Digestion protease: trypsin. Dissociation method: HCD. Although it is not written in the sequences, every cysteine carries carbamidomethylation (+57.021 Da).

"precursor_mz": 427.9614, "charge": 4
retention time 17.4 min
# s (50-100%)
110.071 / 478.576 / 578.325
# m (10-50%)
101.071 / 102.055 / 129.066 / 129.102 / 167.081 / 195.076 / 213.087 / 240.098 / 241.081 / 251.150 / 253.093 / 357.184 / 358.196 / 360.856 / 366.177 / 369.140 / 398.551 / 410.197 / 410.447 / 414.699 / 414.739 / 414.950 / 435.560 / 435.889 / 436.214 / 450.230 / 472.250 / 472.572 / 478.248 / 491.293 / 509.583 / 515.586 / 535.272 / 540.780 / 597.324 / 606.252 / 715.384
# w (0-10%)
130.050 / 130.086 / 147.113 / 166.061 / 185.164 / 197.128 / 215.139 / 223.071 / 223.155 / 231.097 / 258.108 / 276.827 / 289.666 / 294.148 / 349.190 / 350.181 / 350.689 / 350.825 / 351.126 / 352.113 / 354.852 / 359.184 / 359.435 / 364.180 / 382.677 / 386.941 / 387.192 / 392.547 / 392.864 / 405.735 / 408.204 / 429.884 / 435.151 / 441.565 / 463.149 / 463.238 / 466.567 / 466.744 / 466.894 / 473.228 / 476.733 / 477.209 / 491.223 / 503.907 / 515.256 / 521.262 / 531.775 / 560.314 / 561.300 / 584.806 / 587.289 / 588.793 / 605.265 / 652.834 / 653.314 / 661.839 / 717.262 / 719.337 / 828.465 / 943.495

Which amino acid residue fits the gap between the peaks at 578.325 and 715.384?
Here the gap is 137.059, a match for histidine (H) with its residue mass of 137.059.

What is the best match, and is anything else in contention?
EEQELHDIHSTRSK (confident, 99%)

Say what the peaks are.
578.325 is y5 | 110.071 is Imm-H | 540.780 is y9^2 | 241.081 is b2-H2O | 472.250 is y8^2 | 358.196 is y6^2 | 414.739 is y7^2 | 360.856 is y9^3 | 398.551 is y10^3 | 129.102 is y1-H2O | 102.055 is a1 | 101.071 is Imm-Q | 491.293 is y4 | 369.140 is b3-H2O | 597.324 is y10^2 | 366.177 is internal LHD | 715.384 is y6 | 405.735 is y7-H2O^2 | 349.190 is y6-H2O^2 | 289.666 is y5^2 | 231.097 is a2 | 531.775 is y9-H2O^2 | 441.565 is y11^3 | 276.827 is y7^3 | 828.465 is y7 | 560.314 is y5-H2O | 147.113 is y1 | 561.300 is y5-NH3 | 661.839 is y11^2 | 652.834 is y11-H2O^2 | 130.086 is y1-NH3 | 943.495 is y8

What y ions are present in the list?
y1, y4, y5, y6, y7, y8, y9, y10 and y11.

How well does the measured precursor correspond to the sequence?
Referenced to the computed m/z of 427.9617, the error is -0.7 ppm.

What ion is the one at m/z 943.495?
That's y8 at m/z 943.495, in other words the last 8 residues (DIHSTRSK), charge 1+.